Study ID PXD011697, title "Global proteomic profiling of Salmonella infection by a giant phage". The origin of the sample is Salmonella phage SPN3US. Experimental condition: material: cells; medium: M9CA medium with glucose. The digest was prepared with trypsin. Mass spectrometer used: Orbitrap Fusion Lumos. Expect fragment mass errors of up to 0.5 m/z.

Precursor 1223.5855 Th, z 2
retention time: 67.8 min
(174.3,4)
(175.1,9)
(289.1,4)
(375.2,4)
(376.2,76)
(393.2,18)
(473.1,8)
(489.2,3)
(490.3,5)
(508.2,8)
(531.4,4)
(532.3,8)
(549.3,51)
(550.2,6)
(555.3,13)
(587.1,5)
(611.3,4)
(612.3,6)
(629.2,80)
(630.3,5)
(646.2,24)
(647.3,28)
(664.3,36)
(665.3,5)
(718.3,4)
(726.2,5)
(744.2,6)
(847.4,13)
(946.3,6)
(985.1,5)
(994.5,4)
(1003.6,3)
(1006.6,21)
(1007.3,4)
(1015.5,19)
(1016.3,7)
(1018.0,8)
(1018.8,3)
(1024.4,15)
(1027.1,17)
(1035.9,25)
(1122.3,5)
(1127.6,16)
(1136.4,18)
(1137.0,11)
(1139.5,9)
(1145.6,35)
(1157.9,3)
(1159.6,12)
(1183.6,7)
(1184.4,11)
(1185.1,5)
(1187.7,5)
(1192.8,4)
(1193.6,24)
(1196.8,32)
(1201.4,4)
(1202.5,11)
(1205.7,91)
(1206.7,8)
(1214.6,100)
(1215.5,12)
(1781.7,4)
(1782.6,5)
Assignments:
- 175.1: y1
- 393.2: y2
- 549.3: y3
- 664.3: y4
- 994.5: y7
- 1024.4: y15^2
- 555.3: b5
- 718.3: b6
- 847.4: b7
- 1139.5: b9
- 1137.0: b18^2
- 375.2: y2-18
- 376.2: y2-17
- 531.4: y3-18
- 532.3: y3-17
- 646.2: y4-18
- 647.3: y4-17
- 1015.5: y15-18^2
- 1127.6: b18-18^2
- 1214.6: p-18^2
- 550.2: y3+i
- 665.3: y4+i
Possible sequences: {"LLGDRYEYEVITTNDDRW[Dioxidation]R": 0.90}
Elemental formula: C106H160N30O37
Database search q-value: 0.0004
From protein: Putative major capsid protein (SPN3US_0075, G5DEG8)
Position in protein: 622-640
Neutral mass: 2445.156 Da